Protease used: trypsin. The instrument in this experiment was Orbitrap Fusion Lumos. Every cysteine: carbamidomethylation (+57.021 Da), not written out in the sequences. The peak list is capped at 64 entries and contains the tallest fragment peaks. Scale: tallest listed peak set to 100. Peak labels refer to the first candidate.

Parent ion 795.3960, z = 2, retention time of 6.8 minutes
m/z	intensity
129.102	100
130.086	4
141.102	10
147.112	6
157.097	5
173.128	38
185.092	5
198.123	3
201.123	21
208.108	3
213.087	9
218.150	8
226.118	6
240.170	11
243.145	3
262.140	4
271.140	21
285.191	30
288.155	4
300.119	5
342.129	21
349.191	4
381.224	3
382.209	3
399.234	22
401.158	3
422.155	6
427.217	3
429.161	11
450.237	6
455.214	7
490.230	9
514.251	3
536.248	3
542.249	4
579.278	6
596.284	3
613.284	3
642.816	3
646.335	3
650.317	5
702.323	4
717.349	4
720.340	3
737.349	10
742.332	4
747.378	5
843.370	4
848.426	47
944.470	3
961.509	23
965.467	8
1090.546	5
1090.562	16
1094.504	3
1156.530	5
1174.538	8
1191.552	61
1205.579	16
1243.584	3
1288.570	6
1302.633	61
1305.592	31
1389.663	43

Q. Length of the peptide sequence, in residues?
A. The peptide is 14 residues long.

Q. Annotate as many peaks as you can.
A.
147.112 → y1 +K
262.140 → y2 +D
490.230 → y4 +PM
646.335 → y5 +R
747.378 → y6 +T
848.426 → y7 +T
961.509 → y8 +I
1090.562 → y9 +E
1205.579 → y10 +D
1302.633 → y11 +P
1389.663 → y12 +S
201.123 → b2 +TV
288.155 → b3 +S
129.102 → y1-H2O
130.086 → y1-NH3
642.816 → y11-H2O^2
173.128 → a2
300.119 → internal SPD
342.129 → internal PDE
429.161 → internal SPDE
455.214 → internal PDEI

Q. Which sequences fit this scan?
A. {"TVSPDEITTRPMDK": "99%"}

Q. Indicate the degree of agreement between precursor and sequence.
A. Expected m/z 795.3956; deviation +0.5 ppm.